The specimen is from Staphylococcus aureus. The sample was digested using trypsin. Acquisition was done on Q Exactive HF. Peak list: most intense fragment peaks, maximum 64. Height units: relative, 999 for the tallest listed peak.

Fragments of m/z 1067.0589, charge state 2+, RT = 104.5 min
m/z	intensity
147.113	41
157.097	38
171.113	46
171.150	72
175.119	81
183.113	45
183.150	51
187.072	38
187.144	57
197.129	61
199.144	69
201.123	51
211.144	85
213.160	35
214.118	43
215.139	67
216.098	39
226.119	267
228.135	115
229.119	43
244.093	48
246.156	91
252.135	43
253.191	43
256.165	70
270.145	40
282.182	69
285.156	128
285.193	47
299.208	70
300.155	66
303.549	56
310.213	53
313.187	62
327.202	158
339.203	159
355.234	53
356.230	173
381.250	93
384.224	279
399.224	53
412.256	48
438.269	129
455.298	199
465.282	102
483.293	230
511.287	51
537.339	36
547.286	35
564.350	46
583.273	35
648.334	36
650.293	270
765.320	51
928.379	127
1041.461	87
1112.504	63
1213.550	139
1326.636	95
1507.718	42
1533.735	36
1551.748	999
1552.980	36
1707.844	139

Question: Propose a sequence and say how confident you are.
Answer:
* VVAGVGVPQITAIYDCATEAR [high]

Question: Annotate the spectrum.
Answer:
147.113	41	unknown
157.097	38	int(GV)
171.113	46	int(VA)
171.150	72	a2
175.119	81	y1
183.113	45	unknown
183.150	51	unknown
187.072	38	unknown
187.144	57	int(IT-CO)
197.129	61	int(VP)
199.144	69	b2
201.123	51	unknown
211.144	85	unknown
213.160	35	unknown
214.118	43	int(GVG)
215.139	67	int(IT)
216.098	39	unknown
226.119	267	int(PQ)
228.135	115	int(VAG)
229.119	43	unknown
244.093	48	unknown
246.156	91	y2
252.135	43	unknown
253.191	43	unknown
256.165	70	int(VGV)
270.145	40	unknown
282.182	69	unknown
285.156	128	int(AGVG)
285.193	47	unknown
299.208	70	a4
300.155	66	unknown
303.549	56	unknown
310.213	53	unknown
313.187	62	int(GVGV)
327.202	158	b4
339.203	159	int(PQI)
355.234	53	unknown
356.230	173	unknown
381.250	93	unknown
384.224	279	unknown
399.224	53	unknown
412.256	48	unknown
438.269	129	int(VPQI)
455.298	199	a6
465.282	102	b6-H2O
483.293	230	b6
511.287	51	int(PQITA)
537.339	36	unknown
547.286	35	y5
564.350	46	b7-H2O
583.273	35	unknown
648.334	36	unknown
650.293	270	y6
765.320	51	y7
928.379	127	y8
1041.461	87	y9
1112.504	63	y10
1213.550	139	y11
1326.636	95	y12
1507.718	42	unknown
1533.735	36	y14-H2O
1551.748	999	y14
1552.980	36	unknown
1707.844	139	y16

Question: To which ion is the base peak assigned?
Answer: The peak at m/z 1551.748 belongs to y14, i.e. the last 14 residues (PQITAIYDCATEAR), charge 1+.

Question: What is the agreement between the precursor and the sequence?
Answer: Using the theoretical m/z of 1067.0541, one obtains an error of +4.5 ppm.

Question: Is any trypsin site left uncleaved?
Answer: None were missed.